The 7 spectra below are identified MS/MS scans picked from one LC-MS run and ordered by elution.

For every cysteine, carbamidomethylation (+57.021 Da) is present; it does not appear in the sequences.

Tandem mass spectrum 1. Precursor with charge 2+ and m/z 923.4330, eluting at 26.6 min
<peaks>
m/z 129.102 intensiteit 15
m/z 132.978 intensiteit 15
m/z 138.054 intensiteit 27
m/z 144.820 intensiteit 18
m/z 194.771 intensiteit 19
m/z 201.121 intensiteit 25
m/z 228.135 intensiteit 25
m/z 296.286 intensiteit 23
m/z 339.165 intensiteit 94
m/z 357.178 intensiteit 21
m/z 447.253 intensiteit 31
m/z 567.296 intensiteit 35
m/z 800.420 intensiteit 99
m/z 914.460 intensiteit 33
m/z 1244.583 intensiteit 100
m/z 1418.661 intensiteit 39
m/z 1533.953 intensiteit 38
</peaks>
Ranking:
1. EVQASSSENNPNAANVSK: very likely
Intensity explained: 73%
Bonds covered: 6 of 17
Peak labels: 129.10 [y1-18], 201.12 [a2], 228.14 [int VQ], 339.17 [b3-18], 357.18 [b3], 447.25 [y4], 800.42 [y8], 914.46 [y9], 1244.58 [y12], 1418.66 [y14]

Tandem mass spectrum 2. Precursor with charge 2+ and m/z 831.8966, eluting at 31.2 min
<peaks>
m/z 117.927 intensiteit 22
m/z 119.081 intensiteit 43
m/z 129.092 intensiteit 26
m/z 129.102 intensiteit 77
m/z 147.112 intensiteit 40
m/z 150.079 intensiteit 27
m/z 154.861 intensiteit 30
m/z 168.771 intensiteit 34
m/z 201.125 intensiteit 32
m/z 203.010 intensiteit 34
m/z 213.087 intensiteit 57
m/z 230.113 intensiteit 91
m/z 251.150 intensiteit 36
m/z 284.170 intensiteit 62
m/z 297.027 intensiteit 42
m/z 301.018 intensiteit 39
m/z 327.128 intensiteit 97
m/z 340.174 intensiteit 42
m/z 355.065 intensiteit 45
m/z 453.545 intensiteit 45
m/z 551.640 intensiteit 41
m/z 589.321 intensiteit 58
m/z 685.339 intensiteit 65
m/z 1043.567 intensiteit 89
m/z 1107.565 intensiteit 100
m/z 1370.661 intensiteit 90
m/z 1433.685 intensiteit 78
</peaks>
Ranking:
1. TQPDNPDM(+15.99)THLIHK: very likely
Intensity explained: 48%
Bonds covered: 4 of 13
Peak labels: 129.10 [y1-18], 147.11 [y1], 213.09 [b2-17], 230.11 [b2], 284.17 [y2], 327.13 [int PDN], 1043.57 [y9-64], 1107.57 [y9], 1433.69 [y12]

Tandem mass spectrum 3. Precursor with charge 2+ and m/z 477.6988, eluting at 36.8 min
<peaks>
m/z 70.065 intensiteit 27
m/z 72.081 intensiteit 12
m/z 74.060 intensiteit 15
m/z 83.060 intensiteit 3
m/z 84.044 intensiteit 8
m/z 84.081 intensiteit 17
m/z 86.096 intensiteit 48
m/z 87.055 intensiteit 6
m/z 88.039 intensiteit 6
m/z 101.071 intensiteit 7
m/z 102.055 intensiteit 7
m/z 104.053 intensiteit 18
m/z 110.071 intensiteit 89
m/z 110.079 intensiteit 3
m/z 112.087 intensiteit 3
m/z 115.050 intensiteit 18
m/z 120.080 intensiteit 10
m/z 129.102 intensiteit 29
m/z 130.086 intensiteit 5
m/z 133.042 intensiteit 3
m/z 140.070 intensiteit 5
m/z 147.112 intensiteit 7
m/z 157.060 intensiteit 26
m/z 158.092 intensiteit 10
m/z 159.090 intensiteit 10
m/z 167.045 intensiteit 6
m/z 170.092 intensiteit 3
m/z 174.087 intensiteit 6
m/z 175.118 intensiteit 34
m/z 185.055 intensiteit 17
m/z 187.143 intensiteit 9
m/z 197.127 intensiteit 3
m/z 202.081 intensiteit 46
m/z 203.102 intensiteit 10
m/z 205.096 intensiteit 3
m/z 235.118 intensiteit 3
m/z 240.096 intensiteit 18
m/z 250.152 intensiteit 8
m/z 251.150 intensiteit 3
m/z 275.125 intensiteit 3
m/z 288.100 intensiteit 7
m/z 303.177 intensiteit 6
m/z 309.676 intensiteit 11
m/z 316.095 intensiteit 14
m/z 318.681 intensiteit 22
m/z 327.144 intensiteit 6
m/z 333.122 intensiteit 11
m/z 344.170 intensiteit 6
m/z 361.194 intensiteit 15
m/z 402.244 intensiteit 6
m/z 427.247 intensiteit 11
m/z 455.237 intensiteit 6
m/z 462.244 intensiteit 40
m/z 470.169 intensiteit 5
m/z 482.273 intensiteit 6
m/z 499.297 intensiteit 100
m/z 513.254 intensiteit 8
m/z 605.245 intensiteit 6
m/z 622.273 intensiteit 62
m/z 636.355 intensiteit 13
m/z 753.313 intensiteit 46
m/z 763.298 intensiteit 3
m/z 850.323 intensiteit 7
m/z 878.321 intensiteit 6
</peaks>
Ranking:
1. SNMCTWR: near certain
Intensity explained: 38%
Bonds covered: 5 of 6
Peak labels: 74.06 [imm. T], 87.06 [imm. N], 104.05 [imm. M], 112.09 [imm. R-17], 133.04 [imm. C(cam)], 158.09 [y1-17], 159.09 [imm. W], 174.09 [a2], 175.12 [y1], 185.06 [b2-17], 202.08 [b2], 316.10 [b3-17], 333.12 [b3], 344.17 [y2-17], 361.19 [y2], 462.24 [y3], 605.25 [y4-17], 622.27 [y4], 753.31 [y5], 850.32 [y6-17]

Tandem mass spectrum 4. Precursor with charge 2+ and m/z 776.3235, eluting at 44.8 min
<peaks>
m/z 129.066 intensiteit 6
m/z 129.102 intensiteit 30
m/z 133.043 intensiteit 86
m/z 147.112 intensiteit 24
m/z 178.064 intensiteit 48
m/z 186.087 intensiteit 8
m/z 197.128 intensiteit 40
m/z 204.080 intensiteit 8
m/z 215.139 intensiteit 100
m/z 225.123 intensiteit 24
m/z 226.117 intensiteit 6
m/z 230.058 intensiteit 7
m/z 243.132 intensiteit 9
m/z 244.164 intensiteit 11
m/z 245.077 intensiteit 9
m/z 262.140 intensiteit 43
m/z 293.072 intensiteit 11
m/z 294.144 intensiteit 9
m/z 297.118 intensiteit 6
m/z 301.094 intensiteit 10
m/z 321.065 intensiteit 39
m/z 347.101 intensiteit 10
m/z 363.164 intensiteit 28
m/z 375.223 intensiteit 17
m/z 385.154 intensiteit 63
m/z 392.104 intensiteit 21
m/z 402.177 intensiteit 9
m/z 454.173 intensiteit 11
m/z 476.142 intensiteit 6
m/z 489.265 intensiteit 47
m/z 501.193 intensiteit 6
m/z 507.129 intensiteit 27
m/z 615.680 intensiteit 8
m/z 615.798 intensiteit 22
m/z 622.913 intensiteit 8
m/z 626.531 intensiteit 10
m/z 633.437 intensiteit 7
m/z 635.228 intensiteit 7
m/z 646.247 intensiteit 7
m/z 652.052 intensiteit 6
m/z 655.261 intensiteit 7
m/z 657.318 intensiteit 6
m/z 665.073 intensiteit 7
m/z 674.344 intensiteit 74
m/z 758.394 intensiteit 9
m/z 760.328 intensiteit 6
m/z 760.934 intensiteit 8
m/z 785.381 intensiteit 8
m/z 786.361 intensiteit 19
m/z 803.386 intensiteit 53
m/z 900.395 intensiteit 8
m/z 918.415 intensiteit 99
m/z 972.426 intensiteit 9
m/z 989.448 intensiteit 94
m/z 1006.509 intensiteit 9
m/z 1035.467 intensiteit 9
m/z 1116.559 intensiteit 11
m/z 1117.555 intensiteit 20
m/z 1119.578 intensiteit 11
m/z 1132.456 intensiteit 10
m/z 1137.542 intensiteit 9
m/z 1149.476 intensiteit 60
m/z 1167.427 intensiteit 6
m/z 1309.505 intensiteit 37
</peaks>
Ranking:
1. EICCADEGQNLDK: near certain
Intensity explained: 74%
Bonds covered: 10 of 12
Peak labels: 129.10 [y1-18], 133.04 [imm. C(cam)], 147.11 [y1], 186.09 [int GQ], 215.14 [a2], 225.12 [b2-18], 243.13 [b2], 245.08 [int DE], 262.14 [y2], 293.07 [int CC-28], 321.07 [int CC], 347.10 [int CAD], 375.22 [y3], 385.15 [b3-18], 392.10 [int CCA], 476.14 [int CADE], 489.27 [y4], 507.13 [int CCAD], 646.25 [y11-18^2+], 655.26 [y11^2+], 657.32 [y6-17], 674.34 [y6], 785.38 [y7-18], 786.36 [y7-17], 803.39 [y7], 900.40 [y8-18], 918.42 [y8], 972.43 [y9-17], 989.45 [y9], 1132.46 [y10-17], 1149.48 [y10], 1309.51 [y11]

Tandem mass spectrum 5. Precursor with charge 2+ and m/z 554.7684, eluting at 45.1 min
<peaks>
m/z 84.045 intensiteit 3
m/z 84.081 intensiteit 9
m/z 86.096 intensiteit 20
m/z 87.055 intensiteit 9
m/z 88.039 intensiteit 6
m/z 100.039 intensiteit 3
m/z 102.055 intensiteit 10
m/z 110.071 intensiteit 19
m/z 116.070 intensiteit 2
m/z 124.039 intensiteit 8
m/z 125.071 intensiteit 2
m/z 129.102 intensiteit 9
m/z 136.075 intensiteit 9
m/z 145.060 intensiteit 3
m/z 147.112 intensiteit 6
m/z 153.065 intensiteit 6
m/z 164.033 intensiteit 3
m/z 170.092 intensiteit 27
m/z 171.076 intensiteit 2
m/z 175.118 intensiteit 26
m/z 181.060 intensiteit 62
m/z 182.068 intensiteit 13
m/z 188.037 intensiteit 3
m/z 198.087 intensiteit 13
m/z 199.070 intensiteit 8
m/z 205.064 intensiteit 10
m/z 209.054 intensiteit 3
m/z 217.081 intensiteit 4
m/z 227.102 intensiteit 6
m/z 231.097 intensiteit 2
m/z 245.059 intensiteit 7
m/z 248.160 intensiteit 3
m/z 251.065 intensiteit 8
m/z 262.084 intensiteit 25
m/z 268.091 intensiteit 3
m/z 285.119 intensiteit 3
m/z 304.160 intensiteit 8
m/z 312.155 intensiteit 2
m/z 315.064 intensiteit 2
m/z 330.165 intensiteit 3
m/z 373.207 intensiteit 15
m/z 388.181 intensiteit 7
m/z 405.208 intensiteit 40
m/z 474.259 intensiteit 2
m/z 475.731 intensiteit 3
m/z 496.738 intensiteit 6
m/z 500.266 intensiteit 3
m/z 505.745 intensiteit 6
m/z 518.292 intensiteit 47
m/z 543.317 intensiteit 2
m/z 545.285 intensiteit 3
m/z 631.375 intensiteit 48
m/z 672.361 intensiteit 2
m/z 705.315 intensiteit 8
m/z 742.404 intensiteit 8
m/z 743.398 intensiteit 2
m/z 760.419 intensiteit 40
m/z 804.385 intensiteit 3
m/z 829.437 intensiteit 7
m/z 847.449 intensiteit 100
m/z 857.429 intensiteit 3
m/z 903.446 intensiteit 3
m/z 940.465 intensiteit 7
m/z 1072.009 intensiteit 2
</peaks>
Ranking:
1. NM(+15.99)SELLTER: near certain
Intensity explained: 60%
Bonds covered: 7 of 8
Peak labels: 84.05 [imm. E-18], 86.10 [imm. L/I], 87.06 [a1], 102.06 [imm. E], 175.12 [y1], 198.09 [b2-64], 199.07 [int SE-18], 217.08 [int SE], 231.10 [int TE], 245.06 [b2-17], 262.08 [b2], 285.12 [b3-64], 304.16 [y2], 312.16 [int SEL-18], 330.17 [int SEL], 388.18 [y3-17], 405.21 [y3], 518.29 [y4], 631.38 [y5], 742.40 [y6-18], 743.40 [y6-17], 760.42 [y6], 829.44 [y7-18], 847.45 [y7]

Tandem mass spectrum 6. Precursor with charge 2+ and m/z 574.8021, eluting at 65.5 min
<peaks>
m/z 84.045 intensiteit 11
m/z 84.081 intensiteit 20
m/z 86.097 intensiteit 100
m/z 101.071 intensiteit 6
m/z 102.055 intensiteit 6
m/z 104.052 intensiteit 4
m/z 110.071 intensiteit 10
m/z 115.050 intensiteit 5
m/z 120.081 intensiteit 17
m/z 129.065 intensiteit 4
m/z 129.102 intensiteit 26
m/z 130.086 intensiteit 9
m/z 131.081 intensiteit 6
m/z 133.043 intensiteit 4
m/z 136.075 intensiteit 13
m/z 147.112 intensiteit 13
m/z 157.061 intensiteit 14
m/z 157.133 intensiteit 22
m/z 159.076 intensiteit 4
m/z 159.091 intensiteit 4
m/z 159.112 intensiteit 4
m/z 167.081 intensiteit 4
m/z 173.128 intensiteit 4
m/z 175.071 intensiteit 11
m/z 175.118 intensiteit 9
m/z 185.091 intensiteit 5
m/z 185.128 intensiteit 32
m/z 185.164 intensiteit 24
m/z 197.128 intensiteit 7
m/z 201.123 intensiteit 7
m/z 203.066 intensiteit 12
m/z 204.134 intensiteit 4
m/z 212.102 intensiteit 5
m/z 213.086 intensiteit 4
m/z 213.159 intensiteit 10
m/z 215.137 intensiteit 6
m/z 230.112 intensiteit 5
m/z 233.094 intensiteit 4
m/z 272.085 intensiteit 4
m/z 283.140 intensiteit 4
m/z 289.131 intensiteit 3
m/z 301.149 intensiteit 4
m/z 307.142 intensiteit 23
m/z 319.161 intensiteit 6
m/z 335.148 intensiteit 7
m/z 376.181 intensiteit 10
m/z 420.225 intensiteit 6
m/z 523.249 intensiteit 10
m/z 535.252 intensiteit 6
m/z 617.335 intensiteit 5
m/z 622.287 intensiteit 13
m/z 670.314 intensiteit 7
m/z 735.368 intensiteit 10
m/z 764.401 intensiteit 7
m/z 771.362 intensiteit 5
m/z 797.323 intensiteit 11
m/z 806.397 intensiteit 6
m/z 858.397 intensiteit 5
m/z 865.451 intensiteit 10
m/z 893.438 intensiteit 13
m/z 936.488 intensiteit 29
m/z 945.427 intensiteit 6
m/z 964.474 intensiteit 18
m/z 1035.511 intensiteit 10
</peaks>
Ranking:
1. IAASALSDICK: near certain
Intensity explained: 57%
Bonds covered: 10 of 10
Peak labels: 84.08 [imm. K-17], 86.10 [imm. L/I], 129.10 [y1-18], 130.09 [y1-17], 131.08 [int AS-28], 133.04 [imm. C(cam)], 147.11 [y1], 157.13 [a2], 159.08 [int AS], 173.13 [int LS-28], 175.07 [int SD-28], 185.13 [b2], 201.12 [int LS], 203.07 [int SD], 212.10 [int AAS-18], 230.11 [int AAS], 289.13 [y2-18], 301.15 [int AASA], 307.14 [y2], 420.23 [y3], 535.25 [y4], 622.29 [y5], 735.37 [y6], 806.40 [y7], 893.44 [y8], 964.47 [y9], 1035.51 [y10]

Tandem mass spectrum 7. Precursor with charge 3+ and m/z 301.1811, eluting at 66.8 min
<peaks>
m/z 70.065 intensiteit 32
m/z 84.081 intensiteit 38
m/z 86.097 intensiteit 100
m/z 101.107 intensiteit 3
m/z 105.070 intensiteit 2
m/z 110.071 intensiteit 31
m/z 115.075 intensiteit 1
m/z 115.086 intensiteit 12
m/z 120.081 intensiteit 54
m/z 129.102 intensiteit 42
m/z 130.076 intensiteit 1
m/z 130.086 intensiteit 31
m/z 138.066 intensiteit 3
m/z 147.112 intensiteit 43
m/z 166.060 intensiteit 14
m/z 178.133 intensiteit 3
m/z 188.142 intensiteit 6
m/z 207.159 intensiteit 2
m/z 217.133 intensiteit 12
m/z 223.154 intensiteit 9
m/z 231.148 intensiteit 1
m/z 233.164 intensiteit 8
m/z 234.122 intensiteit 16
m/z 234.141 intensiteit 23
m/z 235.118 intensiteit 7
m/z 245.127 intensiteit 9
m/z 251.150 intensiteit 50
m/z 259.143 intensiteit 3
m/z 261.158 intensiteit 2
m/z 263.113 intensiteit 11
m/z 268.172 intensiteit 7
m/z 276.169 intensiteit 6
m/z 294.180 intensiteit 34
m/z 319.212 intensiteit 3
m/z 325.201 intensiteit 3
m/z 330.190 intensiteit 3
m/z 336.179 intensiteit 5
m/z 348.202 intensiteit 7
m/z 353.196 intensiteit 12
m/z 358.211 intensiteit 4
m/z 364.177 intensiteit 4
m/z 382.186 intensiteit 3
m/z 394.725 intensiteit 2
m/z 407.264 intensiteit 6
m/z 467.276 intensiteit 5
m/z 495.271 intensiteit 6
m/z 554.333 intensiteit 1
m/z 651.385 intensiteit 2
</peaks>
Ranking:
1. HLMILFK: near certain
Intensity explained: 70%
Bonds covered: 5 of 6
Peak labels: 84.08 [imm. K-17], 86.10 [imm. L/I], 101.11 [imm. K], 110.07 [imm. H], 120.08 [imm. F], 129.10 [y1-18], 130.09 [y1-17], 147.11 [y1], 223.15 [a2], 233.16 [int LF-28], 251.15 [b2], 261.16 [int LF], 276.17 [y2-18], 294.18 [y2], 364.18 [b3-18], 382.19 [b3], 407.26 [y3], 467.28 [a4], 495.27 [b4], 651.39 [y5]

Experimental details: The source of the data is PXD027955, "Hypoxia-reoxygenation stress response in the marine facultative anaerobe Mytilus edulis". The sample analysed here came from Mytilus edulis. Recorded for this sample: material: digestive gland mitochondria; extract: phosphoprotein enrichment; treatment: hypoxia-reoxygenation (10 min anoxia, 15 min reoxygenation). enzyme=trypsin. Tandem mass spectra were obtained on Q Exactive.